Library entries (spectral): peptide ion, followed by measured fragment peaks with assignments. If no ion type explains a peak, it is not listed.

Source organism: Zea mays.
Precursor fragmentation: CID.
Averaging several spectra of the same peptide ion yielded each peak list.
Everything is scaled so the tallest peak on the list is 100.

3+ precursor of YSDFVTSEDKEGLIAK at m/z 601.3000
223.102	10 = a(2)
251.098	9 = b(2)
348.113	7 = b(3)-H2O
350.128	13 = int SDF
366.122	11 = b(3)
449.195	7 = int SDFV
501.331	9 = y(5)
545.284	11 = y(10) 2+
595.807	43 = y(11) 2+
630.372	13 = y(6)
645.340	41 = y(12) 2+
718.874	31 = y(13) 2+
758.467	10 = y(7)
776.387	74 = y(14) 2+
810.897	13 = y(15)-H2O 2+
819.902	100 = y(15) 2+
873.491	11 = y(8)
1002.530	10 = y(9)
1089.563	17 = y(10)
1190.610	21 = y(11)
Certainty: 99%

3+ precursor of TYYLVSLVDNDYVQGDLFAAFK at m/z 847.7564
201.120	7 = int SL
237.119	18 = a(2)
265.111	23 = b(2)
345.096	11 = int DND
428.172	24 = b(3)
429.182	12 = b(3) isotope
436.251	12 = y(4)
489.749	14 = y(9)-H2O 2+
513.267	13 = a(4)
541.253	28 = b(4)
583.319	22 = y(5)
612.331	11 = a(5)
622.313	7 = b(5)-H2O
640.324	42 = b(5)
696.402	18 = y(6)
727.357	22 = b(6)
811.421	12 = y(7)
822.421	14 = b(7)-H2O
840.438	15 = b(7)
868.445	93 = y(8)
979.483	16 = y(9)-NH3
996.501	100 = y(9)
1054.533	9 = b(9)
1095.571	25 = y(10)
1373.658	6 = y(12)
Certainty: 99%

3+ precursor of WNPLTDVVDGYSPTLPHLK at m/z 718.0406
284.098	25 = b(2)-NH3
301.124	21 = b(2)
403.243	21 = y(7) 2+
427.211	19 = int PLTD
446.760	12 = y(8) 2+
494.300	52 = y(4)
511.258	7 = b(4)
526.279	21 = int PLTDV
595.281	6 = b(5)-NH3
607.384	11 = y(5)
614.309	8 = y(11) 2+
617.990	10 = y(17) 3+
625.346	16 = int PLTDVV
663.846	5 = y(12) 2+
708.430	17 = y(6)
710.306	10 = b(6)-NH3
727.329	15 = b(6)
805.481	100 = y(7)
809.372	14 = b(7)-NH3
821.417	9 = y(15) 2+
826.397	26 = b(7)
892.513	52 = y(8)
917.477	12 = y(17)-H2O 2+
925.463	9 = b(8)
926.482	76 = y(17) 2+
983.503	7 = y(18) 2+
1055.575	8 = y(9)
1097.512	12 = b(10)
1112.595	13 = y(10)
1227.620	17 = y(11)
1326.687	6 = y(12)
Certainty: 99%

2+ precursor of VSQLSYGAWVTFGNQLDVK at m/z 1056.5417
297.149	33 = b(3)-H2O
315.161	24 = b(3)
428.244	33 = b(4)
474.286	18 = y(4)
497.262	25 = b(5)-H2O
515.273	40 = b(5)
660.326	50 = b(6)-H2O
716.386	26 = y(6)
735.359	26 = b(7)
773.401	70 = y(7)
788.380	35 = b(8)-H2O
806.392	59 = b(8)
920.469	43 = y(8)
974.467	27 = b(9)-H2O
992.471	37 = b(9)
1021.516	100 = y(9)
1091.540	30 = b(10)
1120.584	55 = y(10)
1306.668	29 = y(11)
1434.718	26 = y(13)
Certainty: 99%

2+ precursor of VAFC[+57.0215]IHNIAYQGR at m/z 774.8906
450.205	14 = a(4)
478.204	23 = b(4)
523.252	27 = y(4)
591.290	22 = b(5)
594.292	46 = y(5)
616.291	22 = y(10) 2+
689.826	59 = y(11) 2+
700.348	10 = a(6)
707.375	27 = y(6)
725.351	24 = y(12) 2+
728.348	32 = b(6)
766.372	30 = p-NH3 2+
821.413	70 = y(7)
941.447	8 = y(8)-NH3
955.466	14 = b(8)
956.467	16 = b(8) isotope
958.469	100 = y(8)
1026.508	12 = b(9)
1071.554	17 = y(9)
1231.584	9 = y(10)
Certainty: 99%